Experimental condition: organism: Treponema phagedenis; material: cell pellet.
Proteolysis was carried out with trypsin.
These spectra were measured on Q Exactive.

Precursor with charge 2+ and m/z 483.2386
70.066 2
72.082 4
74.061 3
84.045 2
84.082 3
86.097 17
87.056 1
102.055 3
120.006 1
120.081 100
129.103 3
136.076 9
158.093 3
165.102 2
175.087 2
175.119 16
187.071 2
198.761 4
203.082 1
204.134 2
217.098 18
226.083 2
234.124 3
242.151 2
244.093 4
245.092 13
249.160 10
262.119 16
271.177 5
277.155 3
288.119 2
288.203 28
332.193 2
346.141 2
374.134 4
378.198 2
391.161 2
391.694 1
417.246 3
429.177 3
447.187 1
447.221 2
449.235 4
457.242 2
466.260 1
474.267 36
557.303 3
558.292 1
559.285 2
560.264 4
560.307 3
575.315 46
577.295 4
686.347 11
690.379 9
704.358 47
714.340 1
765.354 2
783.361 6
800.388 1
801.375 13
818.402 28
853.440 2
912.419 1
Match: FNETGEIR
Assignment confidence: 99%
Molecular formula: C41H64N12O15
Mass error: +1.3 ppm
Matched intensity: 78%
Cleavages seen: 7 of 7
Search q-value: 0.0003
Protein match: DNA-directed RNA polymerase subunit beta (rpoB, A0A0B7GX19)
Residues: 119-126
Order not shown by the fragments: none
Peak labels:
74.061 immonium T
84.045 immonium E-H2O
86.097 immonium L/I
87.056 immonium N
102.055 immonium E
120.081 immonium F
158.093 y1-NH3
175.119 y1
187.071 internal GE
226.083 internal NE-H2O
234.124 a2
244.093 internal NE
245.092 b2-NH3
262.119 b2
271.177 y2-NH3
288.119 internal ETG
288.203 y2
374.134 b3-NH3
391.161 b3
417.246 y3
457.242 y4-NH3
474.267 y4
557.303 y5-H2O
558.292 y5-NH3
575.315 y5
686.347 y6-H2O
704.358 y6
800.388 y7-H2O
801.375 y7-NH3
818.402 y7
Likely also present: LYIQAGSSK (2+), giving b2 277.155, y4 378.198, y5 449.235, y6 577.295, y7 690.379, y8 853.440